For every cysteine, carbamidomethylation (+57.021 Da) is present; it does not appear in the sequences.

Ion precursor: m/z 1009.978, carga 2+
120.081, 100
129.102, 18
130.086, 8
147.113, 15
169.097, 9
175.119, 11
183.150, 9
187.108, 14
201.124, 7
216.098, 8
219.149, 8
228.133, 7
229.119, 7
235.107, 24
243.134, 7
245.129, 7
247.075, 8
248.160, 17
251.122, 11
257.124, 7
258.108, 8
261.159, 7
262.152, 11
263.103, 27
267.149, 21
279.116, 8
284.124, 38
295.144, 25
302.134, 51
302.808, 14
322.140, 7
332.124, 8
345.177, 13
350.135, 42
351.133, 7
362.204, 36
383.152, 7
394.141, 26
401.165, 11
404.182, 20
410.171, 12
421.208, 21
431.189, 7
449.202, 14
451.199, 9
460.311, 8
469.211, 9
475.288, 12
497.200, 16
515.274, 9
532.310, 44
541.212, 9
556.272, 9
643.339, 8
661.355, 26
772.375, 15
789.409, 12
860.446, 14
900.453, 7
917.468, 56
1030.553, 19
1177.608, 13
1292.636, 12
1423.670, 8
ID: VSDFFMDFLGAQEGLNTK
Posterior probability: 0.99
Mods: none
Calculated mass: 2017.9455 Da
Share of listed intensity explained: 79%
Cleavages seen: 14 of 17
Protein match: Nucleoid-associated protein PMI0825 (PMI0825, B4ET92)
Stretches of unproven order: V1-S2, F5-M6, D7-F8
Marked peaks:
120.081, 100 imm. F
129.102, 18 y1-H2O
130.086, 8 y1-NH3
147.113, 15 y1
169.097, 9 b2-H2O
175.119, 11 unassigned
183.150, 9 unassigned
187.108, 14 b2
201.124, 7 unassigned
216.098, 8 int. NT
219.149, 8 unassigned
228.133, 7 int. LN
229.119, 7 unassigned
235.107, 24 int. DF-CO
243.134, 7 unassigned
245.129, 7 unassigned
247.075, 8 int. MD
248.160, 17 y2
251.122, 11 int. FM-CO
257.124, 7 int. GAQ
258.108, 8 int. QE
261.159, 7 int. FL
262.152, 11 unassigned
263.103, 27 int. DF
267.149, 21 int. FF-CO
279.116, 8 int. FM
284.124, 38 b3-H2O
295.144, 25 int. FF
302.134, 51 b3
302.808, 14 unassigned
322.140, 7 unassigned
332.124, 8 int. SDF-H2O
345.177, 13 y3-NH3
350.135, 42 int. SDF
351.133, 7 unassigned
362.204, 36 y3
383.152, 7 unassigned
394.141, 26 int. FMD
401.165, 11 unassigned
404.182, 20 unassigned
410.171, 12 int. DFF
421.208, 21 a4
431.189, 7 b4-H2O
449.202, 14 b4
451.199, 9 unassigned
460.311, 8 unassigned
469.211, 9 unassigned
475.288, 12 y4
497.200, 16 int. SDFF
515.274, 9 unassigned
532.310, 44 y5
541.212, 9 int. DFFM
556.272, 9 unassigned
643.339, 8 y6-H2O
661.355, 26 y6
772.375, 15 unassigned
789.409, 12 y7
860.446, 14 y8
900.453, 7 unassigned
917.468, 56 y9
1030.553, 19 y10
1177.608, 13 unassigned
1292.636, 12 y12
1423.670, 8 unassigned

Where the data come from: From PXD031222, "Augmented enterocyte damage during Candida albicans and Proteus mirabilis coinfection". Organisms in this study: Candida albicans and Proteus mirabilis HI4320. Recorded for this sample: strain: HI4320; medium: KBM cell culture medium; treatment: none (unconditioned medium); time: 5 h. The digest was prepared with trypsin. The experiment used Q Exactive HF as its mass spectrometer.